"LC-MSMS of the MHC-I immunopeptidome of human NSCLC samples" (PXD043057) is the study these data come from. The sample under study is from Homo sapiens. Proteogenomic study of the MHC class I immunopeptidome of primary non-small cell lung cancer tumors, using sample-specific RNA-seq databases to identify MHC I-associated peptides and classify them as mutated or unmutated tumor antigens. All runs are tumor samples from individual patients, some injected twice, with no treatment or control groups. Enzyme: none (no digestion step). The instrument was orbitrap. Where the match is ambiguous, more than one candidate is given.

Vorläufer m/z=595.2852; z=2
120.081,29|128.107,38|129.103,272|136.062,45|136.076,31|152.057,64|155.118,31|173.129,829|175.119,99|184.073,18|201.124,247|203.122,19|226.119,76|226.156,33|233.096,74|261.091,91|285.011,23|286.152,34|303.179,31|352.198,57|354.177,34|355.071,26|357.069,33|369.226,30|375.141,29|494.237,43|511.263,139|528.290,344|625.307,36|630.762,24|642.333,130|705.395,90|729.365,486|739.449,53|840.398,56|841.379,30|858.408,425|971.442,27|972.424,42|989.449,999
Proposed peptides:
  TVMESNPQQR (99%)
Elemental formula: C47H80N16O18S
Calculated monoisotopic mass: 1188.5557 Da
Precursor error: +0.1 ppm
Cleavages seen: 7 of 9
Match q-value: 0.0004
Source protein: Microtubule-associated serine/threonine-protein kinase 4 (MAST4, O15021)
Protein positions: 1912-1921
Species: Homo sapiens
Neutral mass: 1188.556 Da
Order taken from the database: T1-V2, P7-Q8
Marked peaks:
173.13 a2
175.12 y1
201.12 b2
226.12 internal PQ
233.10 internal ME-CO
261.09 internal ME
286.15 y2-NH3
303.18 y2
354.18 internal PQQ
511.26 y4-NH3
528.29 y4
625.31 y5-NH3
642.33 y5
729.37 y6
840.40 y7-H2O
841.38 y7-NH3
858.41 y7
971.44 y8-H2O
972.42 y8-NH3
989.45 y8